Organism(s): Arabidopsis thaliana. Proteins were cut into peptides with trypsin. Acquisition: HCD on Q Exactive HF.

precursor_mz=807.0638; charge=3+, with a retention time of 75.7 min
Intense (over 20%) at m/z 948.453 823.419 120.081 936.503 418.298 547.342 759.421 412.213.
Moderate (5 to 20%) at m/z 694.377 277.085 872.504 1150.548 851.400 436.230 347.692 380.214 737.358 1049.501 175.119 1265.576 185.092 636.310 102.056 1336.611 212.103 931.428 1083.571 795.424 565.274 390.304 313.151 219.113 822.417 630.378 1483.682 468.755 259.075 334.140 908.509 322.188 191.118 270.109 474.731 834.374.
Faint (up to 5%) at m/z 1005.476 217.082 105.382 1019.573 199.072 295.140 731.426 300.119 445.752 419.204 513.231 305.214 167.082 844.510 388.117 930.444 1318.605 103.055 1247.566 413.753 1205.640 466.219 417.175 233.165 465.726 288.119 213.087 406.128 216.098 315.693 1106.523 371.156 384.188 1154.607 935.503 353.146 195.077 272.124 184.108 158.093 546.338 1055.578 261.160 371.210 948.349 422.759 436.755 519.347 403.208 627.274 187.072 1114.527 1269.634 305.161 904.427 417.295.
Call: [TMTpro]-IEM[Oxidation]ELFADTTPNTAENFR (0.99)
Modified residues: a TMTpro tag on the N-terminus and oxidation on M3
Molecular formula: C99[13C]7H164N24[15N]2O36S
Monoisotopic mass: 2418.1698 Da
Precursor mass error: -0.1 ppm
Cleavages seen: 17 of 17
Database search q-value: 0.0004
Protein's organism: Arabidopsis thaliana
Stretches of unproven order: none
Ion assignments: 948.453 y8, 823.419 b4, 120.081 Imm-F, 936.503 b5, 418.298 b1, 547.342 b2, 759.421 b4-CH4SO, 694.377 b3, 277.085 int(EM[Oxidation]), 872.504 b5-CH4SO, 1150.548 y10, 851.400 y7, 436.230 y3, 737.358 y6, 1049.501 y9, 175.119 y1, 1265.576 y11, 636.310 y5, 102.056 Imm-E, 1336.611 y12, 212.103 int(PN), 931.428 y8-NH3, 1083.571 b6, 795.424 a4, 565.274 y4, 390.304 a1, 313.151 int(TPN), 219.113 int(FA), 630.378 b3-CH4SO, 1483.682 y13, 259.075 int(EM[Oxidation]-H2O), 334.140 int(FAD), 908.509 a5, 322.188 y2, 191.118 int(FA-CO), 270.109 int(ADT-H2O), 474.731 y8^2, 834.374 y7-NH3, 217.082 int(DT), 1019.573 b6-CH4SO, 199.072 int(DT-H2O), 295.140 int(TPN-H2O), 419.204 y3-NH3, 513.231 int(PNTAE), 305.214 whole tag, 388.117 int(EM[Oxidation]E-H2O), 930.444 y8-H2O, 1318.605 y12-H2O, 1247.566 y11-H2O, 1205.640 b8-CH4SO, 466.219 y8-NH3^2, 233.165 int(LF-CO), 465.726 y8-H2O^2, 288.119 int(ADT), 406.128 int(EM[Oxidation]E), 216.098 int(NT), 384.188 int(PNTA), 1154.607 b7, 184.108 int(PN-CO), 158.093 y1-NH3, 1055.578 a6, 261.160 int(LF), 519.347 a2, 627.274 int(PNTAEN), 187.072 int(AD), 1269.634 b8, 305.161 y2-NH3